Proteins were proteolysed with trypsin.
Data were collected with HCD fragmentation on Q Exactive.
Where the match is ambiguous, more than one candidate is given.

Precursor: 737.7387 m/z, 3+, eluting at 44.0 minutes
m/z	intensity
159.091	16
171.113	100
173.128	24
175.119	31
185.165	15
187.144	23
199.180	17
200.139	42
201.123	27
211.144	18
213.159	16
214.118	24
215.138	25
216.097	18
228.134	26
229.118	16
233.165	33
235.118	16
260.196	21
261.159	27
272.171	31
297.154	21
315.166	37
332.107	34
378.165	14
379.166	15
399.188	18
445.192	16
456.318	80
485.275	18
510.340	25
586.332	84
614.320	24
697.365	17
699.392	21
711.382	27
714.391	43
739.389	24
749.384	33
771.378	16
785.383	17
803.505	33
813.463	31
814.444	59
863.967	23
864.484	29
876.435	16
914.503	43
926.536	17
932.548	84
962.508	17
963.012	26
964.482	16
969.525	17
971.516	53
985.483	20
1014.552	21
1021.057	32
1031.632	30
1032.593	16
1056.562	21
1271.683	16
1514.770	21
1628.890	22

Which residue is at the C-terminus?
That is lysine (K).

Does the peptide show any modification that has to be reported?
No, none.

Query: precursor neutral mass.
Multiplying (m/z − 1.00728) by 3 gives a neutral mass of 2210.194 Da.

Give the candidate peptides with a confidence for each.
VAVNTVIQDEKEFLDHIIK
Estimated confidence: confident
Also possible: none found

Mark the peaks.
260.196 y2 | 187.144 y3++ | 510.340 y4 | 1014.552 y8 | 1271.683 y10 | 1514.770 y12 | 814.444 y13++ | 863.967 y14++ | 914.503 y15++ | 971.516 y16++ | 1021.057 y17++ | 1056.562 y18++ | 171.113 b2 | 485.275 b5 | 749.384 y12-NH3++ | 962.508 y16-H2O++ | 963.012 y16-NH3++ | 297.154 int. VNT-H2O | 315.166 int. VNT

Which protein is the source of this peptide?
Coatomer subunit beta (LOC104230387, A0A1U7WSC0, Nicotiana sylvestris), residues 854 to 872; number of other genes with the same peptide: 2.